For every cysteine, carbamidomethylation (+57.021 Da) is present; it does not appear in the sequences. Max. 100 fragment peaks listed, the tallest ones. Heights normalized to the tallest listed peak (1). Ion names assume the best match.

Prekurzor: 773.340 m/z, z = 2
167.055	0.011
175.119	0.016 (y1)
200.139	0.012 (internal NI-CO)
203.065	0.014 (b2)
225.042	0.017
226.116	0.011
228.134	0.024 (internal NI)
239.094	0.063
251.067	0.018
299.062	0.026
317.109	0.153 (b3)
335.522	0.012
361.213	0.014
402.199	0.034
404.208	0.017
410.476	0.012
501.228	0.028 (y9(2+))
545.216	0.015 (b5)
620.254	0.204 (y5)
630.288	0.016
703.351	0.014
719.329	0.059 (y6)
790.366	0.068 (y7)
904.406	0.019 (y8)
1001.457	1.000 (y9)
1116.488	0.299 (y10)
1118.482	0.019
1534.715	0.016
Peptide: SDNIDPNAVGNCNR (prob. 99%)
Mods: only the fixed ones
Molecular formula: C59H96N22O25S
Calculated mass: 1544.6638 Da
Intensity explained: 86%
Protein match: Laminin subunit gamma-1 (LAMC1, P11047)
Location: 831-844
Observed mass: 1544.665 Da
Specificity: one end was not made by the enzyme
Order not fixed by the main ion series: S1-D2, G10-N13

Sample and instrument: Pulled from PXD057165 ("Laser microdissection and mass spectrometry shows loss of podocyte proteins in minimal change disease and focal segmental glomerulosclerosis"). Species sampled: Homo sapiens. Proteins were subjected to digestion with trypsin. Recorded on Q Exactive.